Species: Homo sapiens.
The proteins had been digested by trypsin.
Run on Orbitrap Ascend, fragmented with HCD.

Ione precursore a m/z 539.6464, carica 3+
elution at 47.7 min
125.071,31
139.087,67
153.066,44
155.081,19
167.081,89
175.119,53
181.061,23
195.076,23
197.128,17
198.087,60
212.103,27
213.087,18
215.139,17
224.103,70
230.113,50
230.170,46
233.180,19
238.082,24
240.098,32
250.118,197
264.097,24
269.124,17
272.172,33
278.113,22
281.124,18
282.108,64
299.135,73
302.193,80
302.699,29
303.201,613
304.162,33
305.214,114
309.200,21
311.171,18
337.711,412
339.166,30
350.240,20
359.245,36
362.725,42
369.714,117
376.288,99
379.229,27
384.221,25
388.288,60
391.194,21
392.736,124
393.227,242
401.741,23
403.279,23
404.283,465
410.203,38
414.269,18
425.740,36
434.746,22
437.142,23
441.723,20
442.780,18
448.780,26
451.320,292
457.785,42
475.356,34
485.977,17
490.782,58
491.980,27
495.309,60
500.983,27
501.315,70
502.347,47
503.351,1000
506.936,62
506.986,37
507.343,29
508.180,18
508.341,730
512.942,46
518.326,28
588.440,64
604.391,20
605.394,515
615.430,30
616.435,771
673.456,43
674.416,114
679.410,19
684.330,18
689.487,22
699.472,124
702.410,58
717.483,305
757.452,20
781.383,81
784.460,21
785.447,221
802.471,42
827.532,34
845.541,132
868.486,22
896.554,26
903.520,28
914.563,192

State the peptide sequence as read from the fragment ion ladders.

From precursor m/z 539.6464 and charge 3+, the neutral mass comes to 1615.917 Da.

Beginning at water plus a proton (19.018), read the y ions from the C-terminus:
y1 451.320: +432.302 = K(+304.21)
y2 508.341: +57.021 = G
y3 605.394: +97.053 = P
Mass difference, last y ion to MH+: 1011.53 = an unassigned stretch

In the b series, reading runs from the N-terminus and begins at a proton (1.007):
b1 404.283: +403.276 = V with the terminal +304.21
b2 503.351: +99.068 = V
b3 616.435: +113.084 = L/I
b4 717.483: +101.048 = T
b5 845.541: +128.058 = Q

Across the two ladders, b 845.541 to the complement of y 605.394: 167.00 = S(+79.97)

Matched peptide: [+304.2071]-VVITQS[+79.9663]PGK[+304.2071]. Calculated mass: 1615.920 Da. Telling L from I takes more than these masses.

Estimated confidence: 0.99
Peak identities:
b2: 503.351
b3: 616.435
y2: 508.341
y3^2+: 303.201
y3: 605.394
b1: 404.283
y4-98^2+: 337.711
b4: 717.483
y1: 451.320
b6-98: 914.563
b5: 845.541
b4-18: 699.472
y4-98: 674.416
whole tag: 305.214
a1: 376.288
a3: 588.440
internal TQ: 230.113
y5-98: 802.471
precursor-98^3+: 506.986
b5-18: 827.532
a2: 475.356
y6-98: 903.520
internal TQ-18: 212.103
y5-98^2+: 401.741
a4: 689.487
y5-18^2+: 441.723
internal PG: 155.081
internal IT-18: 197.128
internal IT: 215.139